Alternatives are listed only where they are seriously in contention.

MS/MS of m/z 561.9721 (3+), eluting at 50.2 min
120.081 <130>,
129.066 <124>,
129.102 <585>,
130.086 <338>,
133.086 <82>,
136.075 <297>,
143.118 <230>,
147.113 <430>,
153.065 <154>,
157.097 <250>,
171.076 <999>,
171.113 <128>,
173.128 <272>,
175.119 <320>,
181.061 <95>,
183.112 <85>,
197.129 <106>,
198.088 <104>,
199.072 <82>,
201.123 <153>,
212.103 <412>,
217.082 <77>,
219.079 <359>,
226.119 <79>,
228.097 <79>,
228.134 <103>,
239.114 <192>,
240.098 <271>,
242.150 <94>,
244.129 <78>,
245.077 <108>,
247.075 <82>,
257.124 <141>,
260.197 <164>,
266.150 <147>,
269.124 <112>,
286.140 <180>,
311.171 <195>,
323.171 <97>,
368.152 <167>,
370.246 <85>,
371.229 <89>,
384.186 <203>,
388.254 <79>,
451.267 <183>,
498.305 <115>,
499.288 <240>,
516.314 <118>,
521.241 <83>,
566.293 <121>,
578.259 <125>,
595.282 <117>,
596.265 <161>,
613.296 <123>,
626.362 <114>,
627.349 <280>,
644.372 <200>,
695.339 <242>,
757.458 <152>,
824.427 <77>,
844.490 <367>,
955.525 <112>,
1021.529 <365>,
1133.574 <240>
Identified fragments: 129.102 [a2]; 147.113 [y1]; 844.490 [y7]; 130.086 [y1-NH3]; 627.349 [y5-NH3]; 157.097 [b2]; 695.339 [b8-NH3]; 499.288 [y4-NH3]; 384.186 [b5-H2O]; 644.372 [y5]; 311.171 [internal PNV]; 260.197 [y2]; 596.265 [b7-NH3]; 757.458 [y6]; 613.296 [b7]; 516.314 [y4]; 595.282 [b7-H2O]; 498.305 [y4-H2O]; 955.525 [y8-NH3]; 269.124 [internal GPN]; 371.229 [y3-NH3]; 370.246 [y3-H2O]; 226.119 [b3-H2O]; 388.254 [y3]; 244.129 [b3]
Ranked matches:
1. VGSTGPNVQSLQQQLK [near certain, 99%]
Modifications: none
Chemical formula: C71H122N22O25
Theoretical neutral mass: 1682.8951 Da
Share of listed intensity explained: 41%
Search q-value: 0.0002
Protein: Putative peptidoglycan binding domain protein (BG04_5540, A0A0B6AWX1)
Protein positions: 108-123
Order taken from the database: V1-G2, T4-N7, V8-Q9

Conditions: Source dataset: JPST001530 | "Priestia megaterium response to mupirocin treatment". The sample originates from Priestia megaterium NBRC 15308 = ATCC 14581. Sample details: strain: NBRC 15308 (ATCC 14581). Digestion: trypsin. The measurements were made on Q Exactive.